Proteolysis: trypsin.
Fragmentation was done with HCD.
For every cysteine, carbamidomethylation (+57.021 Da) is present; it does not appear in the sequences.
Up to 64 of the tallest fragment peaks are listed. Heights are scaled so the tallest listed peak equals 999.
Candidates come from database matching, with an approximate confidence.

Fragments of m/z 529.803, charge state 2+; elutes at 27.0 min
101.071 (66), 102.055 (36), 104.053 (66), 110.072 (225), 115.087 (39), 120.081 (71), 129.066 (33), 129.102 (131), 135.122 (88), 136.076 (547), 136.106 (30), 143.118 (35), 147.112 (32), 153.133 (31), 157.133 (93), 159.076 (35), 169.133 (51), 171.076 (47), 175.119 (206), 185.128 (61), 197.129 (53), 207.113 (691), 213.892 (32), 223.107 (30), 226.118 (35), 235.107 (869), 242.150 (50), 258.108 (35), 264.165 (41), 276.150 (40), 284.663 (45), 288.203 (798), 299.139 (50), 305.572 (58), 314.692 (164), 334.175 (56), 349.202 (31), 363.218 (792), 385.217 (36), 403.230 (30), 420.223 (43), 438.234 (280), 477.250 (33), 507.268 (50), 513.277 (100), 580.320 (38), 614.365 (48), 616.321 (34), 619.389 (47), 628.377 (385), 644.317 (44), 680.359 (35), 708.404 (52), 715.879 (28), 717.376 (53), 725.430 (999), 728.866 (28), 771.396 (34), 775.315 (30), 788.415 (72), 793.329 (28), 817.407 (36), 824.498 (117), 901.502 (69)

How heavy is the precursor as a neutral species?
1057.591 Da. Working: subtract the proton mass 1.00728 from the m/z, then multiply by 2.

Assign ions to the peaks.
175.119 y1 +R, 288.203 y2 +L, 403.230 y3 +D, 628.377 y5 +PK, 314.692 y5++, 725.430 y6 +P, 363.218 y6++, 824.498 y7 +V, 235.107 b2 +AY, 334.175 b3 +V, 771.396 b7, 385.217 y3-H2O, 708.404 y6-NH3, 207.113 a2, 169.133 int VP-CO, 197.129 int VP, 438.234 int PPKD, 136.076 Y immonium

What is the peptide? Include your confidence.
#1 AYVPPKDLR 0.99